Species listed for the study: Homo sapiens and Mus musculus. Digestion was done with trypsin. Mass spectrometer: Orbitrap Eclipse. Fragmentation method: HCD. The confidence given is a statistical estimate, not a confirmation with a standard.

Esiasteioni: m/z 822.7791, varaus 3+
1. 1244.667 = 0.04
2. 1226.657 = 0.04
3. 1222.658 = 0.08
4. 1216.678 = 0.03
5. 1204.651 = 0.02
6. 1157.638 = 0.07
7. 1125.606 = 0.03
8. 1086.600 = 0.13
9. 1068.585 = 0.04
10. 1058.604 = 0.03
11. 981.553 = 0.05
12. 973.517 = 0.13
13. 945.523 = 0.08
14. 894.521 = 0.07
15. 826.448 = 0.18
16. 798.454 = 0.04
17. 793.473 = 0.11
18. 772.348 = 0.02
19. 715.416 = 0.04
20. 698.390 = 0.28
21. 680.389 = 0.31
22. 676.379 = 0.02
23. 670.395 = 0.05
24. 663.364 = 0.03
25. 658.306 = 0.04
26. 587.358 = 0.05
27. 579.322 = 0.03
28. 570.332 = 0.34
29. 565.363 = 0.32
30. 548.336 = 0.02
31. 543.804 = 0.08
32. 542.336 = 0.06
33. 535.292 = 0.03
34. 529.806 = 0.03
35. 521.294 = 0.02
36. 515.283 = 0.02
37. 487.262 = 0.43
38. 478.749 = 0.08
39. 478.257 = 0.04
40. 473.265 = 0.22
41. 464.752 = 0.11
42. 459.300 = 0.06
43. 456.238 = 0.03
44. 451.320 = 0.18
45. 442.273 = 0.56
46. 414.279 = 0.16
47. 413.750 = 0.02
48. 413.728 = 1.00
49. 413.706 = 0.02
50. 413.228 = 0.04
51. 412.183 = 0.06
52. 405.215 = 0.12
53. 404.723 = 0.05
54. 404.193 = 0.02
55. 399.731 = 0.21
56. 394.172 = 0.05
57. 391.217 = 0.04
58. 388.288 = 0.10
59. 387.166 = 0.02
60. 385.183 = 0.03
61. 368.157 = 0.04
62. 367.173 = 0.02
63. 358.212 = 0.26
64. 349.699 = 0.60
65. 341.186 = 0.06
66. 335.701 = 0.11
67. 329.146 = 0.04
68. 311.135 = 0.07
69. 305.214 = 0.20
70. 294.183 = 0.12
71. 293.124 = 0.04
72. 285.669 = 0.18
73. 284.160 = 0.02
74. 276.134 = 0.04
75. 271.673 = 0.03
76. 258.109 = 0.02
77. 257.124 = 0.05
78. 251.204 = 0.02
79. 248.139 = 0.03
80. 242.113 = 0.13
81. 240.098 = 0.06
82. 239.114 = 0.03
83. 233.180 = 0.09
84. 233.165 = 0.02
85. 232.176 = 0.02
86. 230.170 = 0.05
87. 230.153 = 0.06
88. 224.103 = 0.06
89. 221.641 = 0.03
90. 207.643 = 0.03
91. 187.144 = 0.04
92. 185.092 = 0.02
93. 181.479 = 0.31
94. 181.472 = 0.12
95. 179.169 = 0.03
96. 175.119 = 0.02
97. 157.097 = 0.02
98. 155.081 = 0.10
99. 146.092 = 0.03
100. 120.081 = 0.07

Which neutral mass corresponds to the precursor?
2465.315 Da, from (m/z − 1.00728) × 3.

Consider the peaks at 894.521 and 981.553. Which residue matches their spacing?
Gap: 87.032 | Match: serine (S) | Residue mass: 87.032

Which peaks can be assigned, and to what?
y1 +K[+304.2071]: 451.32
y2 +N: 565.36
y3 +D: 680.39
y4 +I: 793.47
y5 +T: 894.52
y6 +S: 981.55
y7 +S: 1068.59
y8 +G: 1125.61
y9 +P: 1222.66
b1 +[+304.2071]-H: 442.27
b1^2: 221.64
b2 +Q: 570.33
b2^2: 285.67
b3 +Q: 698.39
b3^2: 349.70
b4 +Q: 826.45
b4^2: 413.73
b5 +F: 973.52
b5^2: 487.26
b6 +L: 1086.60
b6^2: 543.80
b7 +A: 1157.64
b7^2: 579.32
b8 +S: 1244.67
y2-NH3: 548.34
y3-NH3: 663.36
y9-H2O: 1204.65
b3-NH3^2: 341.19
b4-H2O^2: 404.72
b4-NH3^2: 405.22
b5-H2O^2: 478.26
b5-NH3^2: 478.75
b6-NH3^2: 535.29
b8-H2O: 1226.66
a1: 414.28
a2: 542.34
a3: 670.40
a4: 798.45
a5: 945.52
a6: 1058.60
a8: 1216.68
internal PG: 155.08
internal SP-CO: 157.10
internal SP: 185.09
internal SPG-H2O: 224.10
internal SPG: 242.11
internal QF-CO: 248.14
internal QQ: 257.12
internal QF: 276.13
internal SPGS: 329.15
internal QQQ: 385.18
internal QQF: 404.19
F immonium: 120.08
cleaved tag: 305.21

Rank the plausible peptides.
[+304.2071]-HQQQFLASPGSSTIDNK[+304.2071]
Assignment confidence: 0.99
Not ruled out: none close

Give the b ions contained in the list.
b1, b2, b3, b4, b5, b6, b7 and b8.

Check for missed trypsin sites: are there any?
No, none.

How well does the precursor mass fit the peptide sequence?
The expected m/z is 822.7793, making the error -0.2 ppm.

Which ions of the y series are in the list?
y1, y2, y3, y4, y5, y6, y7, y8 and y9.